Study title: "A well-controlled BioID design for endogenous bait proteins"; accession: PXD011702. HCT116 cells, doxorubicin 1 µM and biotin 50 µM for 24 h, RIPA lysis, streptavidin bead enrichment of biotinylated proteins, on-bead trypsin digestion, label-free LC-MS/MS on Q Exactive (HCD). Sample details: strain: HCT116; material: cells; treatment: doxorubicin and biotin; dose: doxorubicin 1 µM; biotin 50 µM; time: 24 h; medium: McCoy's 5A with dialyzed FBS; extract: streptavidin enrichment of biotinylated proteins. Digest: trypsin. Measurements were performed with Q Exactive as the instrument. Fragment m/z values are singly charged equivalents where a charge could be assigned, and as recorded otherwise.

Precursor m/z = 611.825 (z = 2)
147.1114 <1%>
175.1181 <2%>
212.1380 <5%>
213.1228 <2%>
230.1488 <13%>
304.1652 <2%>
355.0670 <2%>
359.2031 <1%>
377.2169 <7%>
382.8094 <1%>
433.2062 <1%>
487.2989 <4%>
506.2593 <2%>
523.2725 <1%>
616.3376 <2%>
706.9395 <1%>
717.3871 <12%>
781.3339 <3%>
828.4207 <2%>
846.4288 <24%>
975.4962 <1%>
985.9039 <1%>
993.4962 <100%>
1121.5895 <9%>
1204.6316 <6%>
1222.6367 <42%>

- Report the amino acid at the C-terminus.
  The residue is arginine (R).

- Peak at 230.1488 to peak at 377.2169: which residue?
  The gap equals 147.0681 and corresponds to phenylalanine (F), which has a residue mass of 147.0684.

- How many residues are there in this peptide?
  10 residues long.

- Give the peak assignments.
  175.1181 -> y1 +R; 487.2989 -> y4 +QAL; 616.3376 -> y5 +E; 717.3871 -> y6 +T; 846.4288 -> y7 +E; 993.4962 -> y8 +F; 1121.5895 -> y9 +K; 230.1488 -> b2 +TK; 377.2169 -> b3 +F; 506.2593 -> b4 +E; 828.4207 -> y7-H2O; 212.1380 -> b2-H2O; 213.1228 -> b2-NH3; 1222.6367 -> parent

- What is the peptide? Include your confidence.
  TKFETEQALR (99%)

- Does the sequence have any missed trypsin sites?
  Uncut after K2; total 1.

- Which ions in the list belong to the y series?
  y1, y4, y5, y6, y7, y8 and y9.

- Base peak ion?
  m/z 993.4962 = y8; the last 8 residues (FETEQALR), charge 1+.

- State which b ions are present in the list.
  b2, b3 and b4.